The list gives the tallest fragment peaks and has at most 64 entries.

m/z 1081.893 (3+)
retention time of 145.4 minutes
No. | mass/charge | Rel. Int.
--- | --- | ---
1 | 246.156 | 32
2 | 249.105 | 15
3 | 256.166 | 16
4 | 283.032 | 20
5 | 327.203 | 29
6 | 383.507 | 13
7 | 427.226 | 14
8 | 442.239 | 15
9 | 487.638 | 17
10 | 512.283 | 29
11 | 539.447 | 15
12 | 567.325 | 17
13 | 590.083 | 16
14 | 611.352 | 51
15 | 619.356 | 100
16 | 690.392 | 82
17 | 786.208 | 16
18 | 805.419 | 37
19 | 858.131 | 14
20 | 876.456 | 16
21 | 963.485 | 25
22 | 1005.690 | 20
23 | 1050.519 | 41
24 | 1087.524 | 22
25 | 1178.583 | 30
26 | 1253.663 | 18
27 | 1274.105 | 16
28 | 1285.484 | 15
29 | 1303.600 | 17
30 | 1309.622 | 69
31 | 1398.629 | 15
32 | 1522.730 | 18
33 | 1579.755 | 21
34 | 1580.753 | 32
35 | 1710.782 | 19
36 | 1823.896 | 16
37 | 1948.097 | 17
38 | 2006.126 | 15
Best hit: AALAAGGVAPELVNSVIMGNVMQSSADAPYIAR
Estimated probability: 0.99
PTMs: none
Molecular formula: C140H231N39O45S2
Monoisotopic mass: 3242.6428 Da
Share of listed intensity explained: 65%
Protein match: Acetyl-CoA acyltransferase 2 (ACAA2, A0A671TJ96)
Location: 42-74
Precursor neutral mass: 3242.657 Da
Order taken from the database: A1-L3, A5-G7, A9-I17, N20-V21, P29-I31, A32-R33
Fragment ions:
| m/z | ion |
|---|---|
| 619.356 | y5 |
| 690.392 | y6 |
| 1309.622 | y12 |
| 611.352 | b8 |
| 1050.519 | y10 |
| 805.419 | y7 |
| 1580.753 | y15 M+1 |
| 246.156 | y2 |
| 1178.583 | y11 |
| 327.203 | b4 |
| 512.283 | b7 |
| 963.485 | y9 |
| 1579.755 | y15 |
| 1710.782 | y16 |
| 1522.730 | y14 |
| 876.456 | y8 |
| 256.166 | b3 |

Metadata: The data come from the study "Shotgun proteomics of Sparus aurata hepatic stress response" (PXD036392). Organism(s): Sparus aurata. Sample conditions: material: liver; trial: hypoxia; time: 48 h. The proteins were cleaved with trypsin. MS used: Q Exactive.